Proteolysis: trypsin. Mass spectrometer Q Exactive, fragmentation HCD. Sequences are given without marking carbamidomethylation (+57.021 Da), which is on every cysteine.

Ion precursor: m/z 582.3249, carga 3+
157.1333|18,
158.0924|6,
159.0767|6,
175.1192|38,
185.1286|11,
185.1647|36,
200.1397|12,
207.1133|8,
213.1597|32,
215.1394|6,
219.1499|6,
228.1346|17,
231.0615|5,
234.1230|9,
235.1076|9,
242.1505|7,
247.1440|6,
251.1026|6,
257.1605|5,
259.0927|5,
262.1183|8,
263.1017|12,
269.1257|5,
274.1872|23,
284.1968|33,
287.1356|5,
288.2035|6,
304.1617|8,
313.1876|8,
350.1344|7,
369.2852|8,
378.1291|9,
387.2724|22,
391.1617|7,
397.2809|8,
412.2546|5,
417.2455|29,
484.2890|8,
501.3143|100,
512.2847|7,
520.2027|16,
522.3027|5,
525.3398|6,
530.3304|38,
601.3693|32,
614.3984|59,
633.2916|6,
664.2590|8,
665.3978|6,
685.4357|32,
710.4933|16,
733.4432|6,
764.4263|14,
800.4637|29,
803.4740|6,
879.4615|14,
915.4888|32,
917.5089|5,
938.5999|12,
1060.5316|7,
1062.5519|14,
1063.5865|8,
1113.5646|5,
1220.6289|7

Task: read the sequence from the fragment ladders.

Precursor m/z 582.3249, charge 3+, neutral mass 1743.953 Da.

For the y series, read from the C-terminus and start from water plus a proton (19.018):
y1 175.1192: +156.1014 = R
y2 274.1872: +99.0680 = V
y3 387.2724: +113.0852 = L/I
y4 501.3143: +114.0419 = N
y5 614.3984: +113.0841 = L/I
y6 685.4357: +71.0373 = A
y7 800.4637: +115.0280 = D
y8 915.4888: +115.0251 = D
y9 1062.5519: +147.0631 = F
y11 1220.6289: +158.0770 = possibly A + S, or G + T
Spacing between the final y ion and MH+: 524.33 = a gap of unknown composition

b ladder (N-terminus first), start = proton (1.007):
b2 213.1597: +212.1524 = possibly L/I + V
b3 284.1968: +71.0371 = A
b4 397.2809: +113.0841 = L/I
b5 525.3398: +128.0589 = Q
b? 1060.5316: +535.1918 = a gap of unknown composition

So far the sequence reads [212.1524]ALQ[158.0770]FDDALNLVR, with masses in place of the unread parts. Mass does not tell L from I, so L stands for either.

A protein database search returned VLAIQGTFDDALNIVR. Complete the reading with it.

VL accounts for the 212.1524 gap (calc. 212.152).
GT accounts for the 158.0770 gap (calc. 158.069).
Whole peptide: calculated 1743.952 Da, measured 1743.953.

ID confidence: 99%
Ion assignments:
- 157.1333: int LA-CO
- 158.0924: y1-NH3
- 159.0767: int GT
- 175.1192: y1
- 185.1286: int LA
- 185.1647: a2
- 200.1397: int LN-CO
- 213.1597: b2
- 228.1346: int LN
- 231.0615: int DD
- 235.1076: int FD-CO
- 242.1505: int IQ
- 257.1605: y2-NH3
- 263.1017: int FD
- 269.1257: int QGT-H2O
- 274.1872: y2
- 284.1968: b3
- 287.1356: int QGT
- 313.1876: int AIQ
- 369.2852: a4
- 378.1291: int FDD
- 387.2724: y3
- 397.2809: b4
- 412.2546: int ALNI
- 484.2890: y4-NH3
- 501.3143: y4
- 525.3398: b5
- 614.3984: y5
- 665.3978: b7-H2O
- 685.4357: y6
- 800.4637: y7
- 915.4888: y8
- 1060.5316: b10
- 1062.5519: y9
- 1113.5646: b11-H2O
- 1220.6289: y11
Probably mixed in: NFEEISFDYAILER/3 at m/z 582.62, with b2 262.1183, y2 304.1617, b3 391.1617, y3 417.2455, b4 520.2027, y4 530.3304, y5 601.3693, b5 633.2916, y6 764.4263, y7 879.4615